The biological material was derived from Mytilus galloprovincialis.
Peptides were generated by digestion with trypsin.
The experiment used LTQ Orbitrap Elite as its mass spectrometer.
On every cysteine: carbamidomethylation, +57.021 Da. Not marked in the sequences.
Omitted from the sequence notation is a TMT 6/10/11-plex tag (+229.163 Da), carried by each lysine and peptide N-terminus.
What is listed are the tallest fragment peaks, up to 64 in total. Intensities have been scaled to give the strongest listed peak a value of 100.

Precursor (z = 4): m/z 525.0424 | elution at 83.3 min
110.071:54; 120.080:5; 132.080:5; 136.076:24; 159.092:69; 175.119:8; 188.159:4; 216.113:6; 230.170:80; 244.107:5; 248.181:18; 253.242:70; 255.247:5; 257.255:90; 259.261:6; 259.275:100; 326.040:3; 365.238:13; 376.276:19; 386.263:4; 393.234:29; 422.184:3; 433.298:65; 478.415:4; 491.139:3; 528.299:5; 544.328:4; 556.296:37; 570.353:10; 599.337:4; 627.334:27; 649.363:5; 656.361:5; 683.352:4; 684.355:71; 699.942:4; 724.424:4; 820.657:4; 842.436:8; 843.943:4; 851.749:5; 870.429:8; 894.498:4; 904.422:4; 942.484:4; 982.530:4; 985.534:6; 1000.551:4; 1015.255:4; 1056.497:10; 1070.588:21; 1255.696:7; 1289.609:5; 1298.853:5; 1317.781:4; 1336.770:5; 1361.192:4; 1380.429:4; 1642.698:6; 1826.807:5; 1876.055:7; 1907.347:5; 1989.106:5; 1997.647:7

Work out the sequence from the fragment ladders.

For the precursor at m/z 525.0424 in charge state 4+, the neutral mass is 2096.140 Da.

y series from the C-terminal end, starting value H2O + H+ (19.018):
y1 376.276: +357.258 = K(+229.16)
y2 433.298: +57.022 = G
y3 570.353: +137.055 = H
Going from the last y ion to the whole peptide (MH+): 1526.79 = an unread stretch

b series, read from the N-terminus, starting from a proton (1.007):
b1 393.234: +392.227 = Y with the terminal +229.16
b2 556.296: +163.062 = Y
b3 627.334: +71.038 = A
b4 684.355: +57.021 = G
b5 870.429: +186.074 = W
b? 1056.497: +186.068 = a gap that may be W, or A + D, or E + G (this step gives no order)

Across the two ladders, b 1056.497 to the complement of y 570.353: 471.31 = a gap that may be K(+229.16) + N (this step gives no order)

From these steps alone: YYAGW{186.068}{471.31}HGK.

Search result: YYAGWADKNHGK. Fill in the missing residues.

AD accounts for the 186.068 gap (calc. 186.064).
K(+229.16)N accounts for the 471.31 gap (calc. 471.301).
The whole peptide comes to 2096.141 Da, against 2096.140 measured.

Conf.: 99%
Interpreted peaks:
m/z 376.276: y1 +K
m/z 433.298: y2 +G
m/z 570.353: y3 +H
m/z 393.234: b1 +Y
m/z 556.296: b2 +Y
m/z 627.334: b3 +A
m/z 684.355: b4 +G
m/z 870.429: b5 +W
m/z 1056.497: b7 +AD
m/z 365.238: a1
m/z 528.299: a2
m/z 599.337: a3
m/z 656.361: a4
m/z 842.436: a5
m/z 216.113: int. GW-CO
m/z 244.107: int. GW
m/z 544.328: int. ADK
m/z 110.071: imm. H
m/z 136.076: imm. Y
m/z 159.092: imm. W
m/z 230.170: intact tag